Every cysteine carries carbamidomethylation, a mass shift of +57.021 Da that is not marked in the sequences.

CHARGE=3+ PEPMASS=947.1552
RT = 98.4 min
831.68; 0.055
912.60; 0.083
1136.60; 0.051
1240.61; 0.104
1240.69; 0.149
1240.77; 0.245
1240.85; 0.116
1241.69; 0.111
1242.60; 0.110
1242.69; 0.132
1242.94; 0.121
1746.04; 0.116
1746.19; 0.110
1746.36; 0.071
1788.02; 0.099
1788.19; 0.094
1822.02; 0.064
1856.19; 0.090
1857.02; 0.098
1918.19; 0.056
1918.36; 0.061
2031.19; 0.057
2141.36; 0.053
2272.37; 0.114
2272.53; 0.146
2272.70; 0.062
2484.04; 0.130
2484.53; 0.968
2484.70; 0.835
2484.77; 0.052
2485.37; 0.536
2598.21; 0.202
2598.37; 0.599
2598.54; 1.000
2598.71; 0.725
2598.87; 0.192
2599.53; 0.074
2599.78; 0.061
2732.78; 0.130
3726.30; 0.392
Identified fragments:
1240.77,y10
1746.04,y14
1918.36,y16 +GD
2031.19,y17 +I
2272.53,y19 +IQ
1136.60,y19^2
2484.53,y21 +PD
1242.69,y21^2
2598.54,y22 +N
2141.36,y18-H2O
Candidate: LKNPDIQIGDTIYKPIEFSEEFSR
Chance of being right: 90%
Other contenders: none in contention
Modifications: none
Formula: C129H199N31O41
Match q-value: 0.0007
From protein: Transcription termination/antitermination protein NusA (nusA, A0AAE2EJ23)
Protein positions: 86-109
Neutral mass: 2838.444 Da

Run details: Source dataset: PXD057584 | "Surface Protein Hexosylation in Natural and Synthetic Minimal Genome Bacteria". The study's record names Mycoplasmoides genitalium G37 and Mycoplasma mycoides subsp. capri str. GM12. Recorded for this sample: strain: JCVI-Syn3A; material: membrane-enriched cell fraction; genotype: synthetic minimal genome; medium: SP4 medium with 3 mg/mL maltose; time: stationary phase; extract: trypsin/Lys-C digest, C18 cleanup. Digestion: trypsin. The spectra were recorded on LTQ Orbitrap Velos Pro. MS2 resolution: low (0.5 m/z tolerance).